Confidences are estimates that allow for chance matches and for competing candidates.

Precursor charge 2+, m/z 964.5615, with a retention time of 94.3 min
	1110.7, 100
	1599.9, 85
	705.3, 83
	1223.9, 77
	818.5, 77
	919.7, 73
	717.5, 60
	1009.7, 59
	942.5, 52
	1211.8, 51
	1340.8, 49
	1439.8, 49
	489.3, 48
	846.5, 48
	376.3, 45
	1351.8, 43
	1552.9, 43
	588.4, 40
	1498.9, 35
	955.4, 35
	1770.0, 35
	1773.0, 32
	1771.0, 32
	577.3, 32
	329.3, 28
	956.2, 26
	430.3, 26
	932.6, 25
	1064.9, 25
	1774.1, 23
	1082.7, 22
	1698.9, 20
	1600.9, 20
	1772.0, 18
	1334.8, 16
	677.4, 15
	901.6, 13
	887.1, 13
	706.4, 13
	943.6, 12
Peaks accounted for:
m/z 376.3: y1
m/z 489.3: y2
m/z 588.4: y3
m/z 717.5: y4
m/z 846.5: y5
m/z 1009.7: y6
m/z 1110.7: y7
m/z 1223.9: y8
m/z 1351.8: y9
m/z 1498.9: y10
m/z 1599.9: y11
m/z 329.3: b1
m/z 430.3: b2
m/z 577.3: b3
m/z 705.3: b4
m/z 818.5: b5
m/z 919.7: b6
m/z 1082.7: b7
m/z 1211.8: b8
m/z 1340.8: b9
m/z 1439.8: b10
m/z 1552.9: b11
m/z 1334.8: y9-NH3
m/z 901.6: b6-H2O
m/z 677.4: a4
m/z 955.4: precursor-H2O++
m/z 706.4: b4 isotope
m/z 1600.9: y11 isotope
Top candidate: [TMT6plex]-VTFQLTYEEVLK[TMT6plex] [0.99]
Modifications: a TMT 6/10/11-plex tag on the N-terminus and a TMT 6/10/11-plex tag on K12
Precursor error: +0.6 ppm
Bond coverage: 11 of 11
Residues whose order the peaks leave open: none

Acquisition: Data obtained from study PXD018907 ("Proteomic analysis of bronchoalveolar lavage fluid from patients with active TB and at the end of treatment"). Species sampled: Homo sapiens. Experimental condition: material: bronchoalveolar lavage fluid supernatant; mixed groups: active TB pretreatment and end of treatment in one TMT set; extract: albumin and IgG depleted, C18 StageTip fractionated peptides; fraction: fraction 7. The proteins underwent trypsin digestion. Precursors were fragmented using CID; instrument: Orbitrap Fusion Lumos. The fragment scans are low resolution (about ±0.5 m/z).